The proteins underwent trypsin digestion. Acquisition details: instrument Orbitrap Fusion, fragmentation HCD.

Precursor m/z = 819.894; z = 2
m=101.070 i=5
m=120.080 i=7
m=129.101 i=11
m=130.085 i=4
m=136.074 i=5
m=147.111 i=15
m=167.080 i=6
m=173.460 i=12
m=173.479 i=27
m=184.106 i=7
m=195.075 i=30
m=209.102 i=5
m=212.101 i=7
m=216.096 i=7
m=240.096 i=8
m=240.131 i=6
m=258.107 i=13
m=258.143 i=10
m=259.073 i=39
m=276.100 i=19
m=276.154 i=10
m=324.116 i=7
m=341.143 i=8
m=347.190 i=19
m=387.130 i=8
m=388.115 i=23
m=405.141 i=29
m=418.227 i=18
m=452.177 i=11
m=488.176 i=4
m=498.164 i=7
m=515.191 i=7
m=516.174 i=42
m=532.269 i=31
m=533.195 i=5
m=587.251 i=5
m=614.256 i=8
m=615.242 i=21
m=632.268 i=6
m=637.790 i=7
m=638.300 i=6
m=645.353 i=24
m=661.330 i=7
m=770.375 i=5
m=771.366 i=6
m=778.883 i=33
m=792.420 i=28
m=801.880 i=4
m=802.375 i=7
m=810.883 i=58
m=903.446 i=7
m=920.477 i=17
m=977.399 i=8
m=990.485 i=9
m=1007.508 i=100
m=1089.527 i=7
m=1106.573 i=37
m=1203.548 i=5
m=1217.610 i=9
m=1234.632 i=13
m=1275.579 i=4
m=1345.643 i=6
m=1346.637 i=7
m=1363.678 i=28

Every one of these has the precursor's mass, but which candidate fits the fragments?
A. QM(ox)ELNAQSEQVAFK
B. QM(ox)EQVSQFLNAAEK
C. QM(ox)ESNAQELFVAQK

The answer is B. Matching the b and y ions to the spectrum gives 7 for A, 16 for B and 5 for C.

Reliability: 0.99
Fragment assignments: 147.111 [y1], 276.154 [y2], 347.190 [y3], 418.227 [y4], 532.269 [y5], 645.353 [y6], 792.420 [y7], 920.477 [y8], 1007.508 [y9], 1106.573 [y10], 1234.632 [y11], 1363.678 [y12], 276.100 [b2], 405.141 [b3], 533.195 [b4], 632.268 [b5], 129.101 [y1-18], 130.085 [y1-17], 258.143 [y2-18], 903.446 [y8-17], 990.485 [y9-17], 1217.610 [y11-17], 212.101 [b2-64], 259.073 [b2-17], 341.143 [b3-64], 387.130 [b3-18], 388.115 [b3-17], 515.191 [b4-18], 516.174 [b4-17], 614.256 [b5-18], 615.242 [b5-17], 977.399 [b8-17], 1203.548 [b10-18], 101.070 [a1], 810.883 [precursor-18^2], 216.096 [internal-SQ], 240.096 [internal-EQ-18], 258.107 [internal-EQ], 120.080 [immonium F]